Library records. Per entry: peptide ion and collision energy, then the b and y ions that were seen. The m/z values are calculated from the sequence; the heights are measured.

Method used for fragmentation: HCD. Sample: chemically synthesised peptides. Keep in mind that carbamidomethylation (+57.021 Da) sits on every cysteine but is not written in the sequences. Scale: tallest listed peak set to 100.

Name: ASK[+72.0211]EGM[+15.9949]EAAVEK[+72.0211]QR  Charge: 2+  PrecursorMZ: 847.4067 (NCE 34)
    175.119;100 <y1>
    303.178;23 <y2>
    359.193;29 <b3>
    488.235;7 <b4>
    503.294;37 <y3>
    632.336;53 <y4>
    731.405;55 <y5>
    802.442;79 <y6>
    873.479;68 <y7>
    1002.521;56 <y8>
    1206.578;50 <y10>
    1335.621;38 <y11>

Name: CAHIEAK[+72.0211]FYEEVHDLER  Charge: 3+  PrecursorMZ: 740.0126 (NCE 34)
    175.119;62 <y1>
    304.162;8 <y2>
    335.169;43 <y5^2>
    384.704;7 <y6^2>
    417.246;39 <y3>
    532.273;60 <y4>
    595.278;11 <y9^2>
    669.331;100 <y5>
    768.400;51 <y6>
    897.442;66 <y7>
    993.981;7 <y15^2>
    1026.485;80 <y8>
    1029.500;55 <y16^2>
    1189.548;72 <y9>
    1336.617;36 <y10>

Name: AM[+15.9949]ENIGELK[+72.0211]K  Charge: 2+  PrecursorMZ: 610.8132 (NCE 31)
    147.113;56 <y1>
    219.080;64 <b2>
    347.229;37 <y2>
    348.122;13 <b3>
    437.256;1 <y7^2>
    460.313;27 <y3>
    462.165;24 <b4>
    575.249;14 <b5>
    646.377;100 <y5>
    759.461;55 <y6>
    761.313;3 <b7>
    873.504;47 <y7>
    874.398;2 <b8>
    1002.547;68 <y8>

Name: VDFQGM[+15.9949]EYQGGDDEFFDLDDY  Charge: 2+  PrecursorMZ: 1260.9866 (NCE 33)
    182.081;100 <y1>
    215.103;33 <b2>
    297.108;92 <y2>
    412.135;47 <y3>
    490.230;44 <b4>
    525.219;37 <y4>

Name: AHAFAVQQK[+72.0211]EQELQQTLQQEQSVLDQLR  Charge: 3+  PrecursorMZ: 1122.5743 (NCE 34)
    175.119;100 <y1>
    209.103;33 <b2>
    280.140;15 <b3>
    288.203;22 <y2>
    416.262;85 <y3>
    427.209;37 <b4>
    498.246;52 <b5>
    527.277;20 <b9^2>
    531.289;54 <y4>
    597.314;62 <b6>
    644.373;96 <y5>
    720.349;28 <b12^2>
    725.373;39 <b7>
    743.441;22 <y6>
    830.473;81 <y7>
    853.432;49 <b8>
    958.532;45 <y8>
    1053.548;32 <b9>
    1087.574;86 <y9>
    1182.590;47 <b10>
    1215.633;83 <y10>
    1310.649;45 <b11>
    1343.691;73 <y11>
    1439.691;57 <b12>
    1456.775;41 <y12>
    1552.775;26 <b13>
    1557.823;30 <y13>
    1680.834;28 <b14>

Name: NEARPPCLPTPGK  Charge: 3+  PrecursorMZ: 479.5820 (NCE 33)
    147.113;23 <y1>
    204.134;15 <y2>
    236.119;1 <b4^2>
    244.093;7 <b2>
    250.147;9 <y5^2>
    301.187;100 <y3>
    402.235;9 <y4>
    435.231;2 <y8^2>
    471.231;2 <b4>
    483.758;4 <y9^2>
    499.287;29 <y5>
    561.808;5 <y10^2>
    597.327;16 <y11^2>
    612.372;7 <y6>
    661.848;4 <y12^2>
    772.402;2 <y7>
    825.367;3 <b7>
    869.455;1 <y8>
    938.451;1 <b8>
    966.508;6 <y9>

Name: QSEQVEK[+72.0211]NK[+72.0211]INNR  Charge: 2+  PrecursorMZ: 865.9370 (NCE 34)
    175.119;33 <y1>
    216.098;9 <b2>
    289.162;9 <y2>
    345.140;26 <b3>
    403.205;38 <y3>
    473.199;6 <b4>
    508.238;5 <b8^2>
    516.289;17 <y4>
    716.405;19 <y5>
    830.448;47 <y6>
    1030.564;52 <y7>
    1159.607;100 <y8>
    1258.675;41 <y9>
    1386.734;16 <y10>
    1515.776;17 <y11>
    1602.808;6 <y12>

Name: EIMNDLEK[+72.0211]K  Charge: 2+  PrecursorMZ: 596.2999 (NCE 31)
    147.113;77 <y1>
    243.134;61 <b2>
    347.229;62 <y2>
    475.237;15 <y7^2>
    476.271;33 <y3>
    488.217;4 <b4>
    589.356;47 <y4>
    603.244;14 <b5>
    704.383;62 <y5>
    818.425;96 <y6>
    949.466;100 <y7>
    1062.550;2 <y8>

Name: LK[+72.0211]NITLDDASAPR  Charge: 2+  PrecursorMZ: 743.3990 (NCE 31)
    175.119;6 <y1>
    272.172;12 <y2>
    314.207;73 <b2>
    343.209;5 <y3>
    428.250;61 <b3>
    430.241;6 <y4>
    501.278;23 <y5>
    541.334;10 <b4>
    616.305;24 <y6>
    642.382;4 <b5>
    656.343;1 <b12^2>
    686.857;3 <y12^2>
    731.332;23 <y7>
    844.416;39 <y8>
    945.464;75 <y9>
    1056.557;1 <b9>
    1058.548;27 <y10>
    1143.589;1 <b10>
    1172.591;100 <y11>
    1372.707;1 <y12>

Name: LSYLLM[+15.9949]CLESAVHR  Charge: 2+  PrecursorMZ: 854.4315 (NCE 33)
    175.119;69 <y1>
    201.123;28 <b2>
    312.178;58 <y2>
    364.187;100 <b3>
    411.246;20 <y3>
    477.271;39 <b4>
    482.283;23 <y4>
    569.315;53 <y5>
    590.355;8 <b5>
    698.358;66 <y6>
    811.442;35 <y7>

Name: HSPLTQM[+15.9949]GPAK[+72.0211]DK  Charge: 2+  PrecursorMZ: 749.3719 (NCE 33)
    147.113;6 <y1>
    225.098;100 <b2>
    262.140;12 <y2>
    435.235;3 <b4>
    462.256;8 <y3>
    532.258;1 <y9^2>
    536.283;2 <b5>
    630.346;8 <y5>
    637.326;9 <y11^2>
    664.341;3 <b6>
    680.842;3 <y12^2>
    687.367;19 <y6>
    811.377;2 <b7>
    834.403;8 <y7>
    868.398;2 <b8>
    962.461;4 <y8>
    1036.488;2 <b10>
    1063.509;14 <y9>
    1176.593;2 <y10>
    1236.604;2 <b11>
    1273.646;47 <y11>
    1360.678;8 <y12>

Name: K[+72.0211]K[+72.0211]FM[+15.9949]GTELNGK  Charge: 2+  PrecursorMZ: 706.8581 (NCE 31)
    147.113;55 <y1>
    204.134;66 <y2>
    318.177;70 <y3>
    401.239;100 <b2>
    427.210;14 <b6^2>
    431.261;64 <y4>
    433.208;5 <y8^2>
    506.742;5 <y9^2>
    548.308;63 <b3>
    560.304;30 <y5>
    605.295;6 <b9^2>
    606.800;6 <y10^2>
    661.352;33 <y6>
    695.343;6 <b4>
    718.373;58 <y7>
    865.408;37 <y8>
    1012.477;98 <y9>
    1095.539;2 <b8>
    1209.582;2 <b9>
    1212.593;19 <y10>
    1266.604;3 <b10>

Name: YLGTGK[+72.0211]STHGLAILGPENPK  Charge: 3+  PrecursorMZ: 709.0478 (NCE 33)
    147.113;6 <y1>
    244.129;2 <y4^2>
    244.166;47 <y2>
    277.155;33 <b2>
    292.656;3 <y5^2>
    321.166;1 <y6^2>
    334.176;9 <b3>
    358.208;15 <y3>
    390.200;1 <b7^2>
    435.224;2 <b4>
    487.251;2 <y4>
    492.245;2 <b5>
    537.764;1 <b10^2>
    584.304;23 <y5>
    594.306;1 <b11^2>
    623.351;4 <y12^2>
    629.825;1 <b12^2>
    641.325;68 <y6>
    673.875;3 <y13^2>
    717.391;5 <y14^2>
    754.409;47 <y7>
    817.449;5 <y15^2>
    845.960;20 <y16^2>
    867.493;19 <y8>
    884.467;2 <b17^2>
    896.484;10 <y17^2>
    924.994;100 <y18^2>
    938.531;23 <y9>
    981.536;13 <y19^2>
    1017.500;2 <b9>
    1051.615;8 <y10>
    1074.521;1 <b10>
    1108.636;33 <y11>
    1187.605;2 <b11>
    1245.695;15 <y12>
    1258.643;8 <b12>
    1346.743;7 <y13>
    1371.727;2 <b13>
    1433.775;8 <y14>